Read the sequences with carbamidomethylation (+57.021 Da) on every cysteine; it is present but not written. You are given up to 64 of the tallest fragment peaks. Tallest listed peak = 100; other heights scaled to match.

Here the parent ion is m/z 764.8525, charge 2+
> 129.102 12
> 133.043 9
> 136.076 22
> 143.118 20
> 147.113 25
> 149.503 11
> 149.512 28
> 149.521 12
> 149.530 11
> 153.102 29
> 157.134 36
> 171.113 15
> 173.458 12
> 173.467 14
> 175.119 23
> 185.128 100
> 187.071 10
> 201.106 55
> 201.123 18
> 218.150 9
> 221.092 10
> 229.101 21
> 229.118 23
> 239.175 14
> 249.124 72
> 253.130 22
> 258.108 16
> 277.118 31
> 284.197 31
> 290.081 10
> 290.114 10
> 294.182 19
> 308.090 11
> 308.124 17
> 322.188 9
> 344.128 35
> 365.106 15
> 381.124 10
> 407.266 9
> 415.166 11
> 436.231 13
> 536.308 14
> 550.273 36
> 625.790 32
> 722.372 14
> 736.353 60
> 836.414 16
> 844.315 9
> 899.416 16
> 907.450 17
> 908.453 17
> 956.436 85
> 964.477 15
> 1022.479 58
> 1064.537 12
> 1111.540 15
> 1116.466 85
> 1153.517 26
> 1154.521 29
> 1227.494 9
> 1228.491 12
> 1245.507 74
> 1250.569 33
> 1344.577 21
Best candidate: LAVECGYWNNFR
Est. probability: 0.99
Runners-up: none
Theoretical neutral mass: 1527.6929 Da | Specificity: one end was not made by the enzyme
Labelled peaks:
immonium C(cam) 133.043
immonium Y 136.076
a2 157.134
y1 175.119
b2 185.128
b3 284.197
y2 322.188
int. CGY 381.124
y3 436.231
y4 550.273
y5 736.353
y6 899.416
y7 956.436
y8 1116.466
y9-H2O 1227.494
y9-NH3 1228.491
y9 1245.507
y10 1344.577

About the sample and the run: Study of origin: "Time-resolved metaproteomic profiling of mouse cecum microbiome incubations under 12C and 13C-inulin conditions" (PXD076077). Proteolysis: trypsin. Fragmentation: HCD; instrument: Orbitrap Fusion.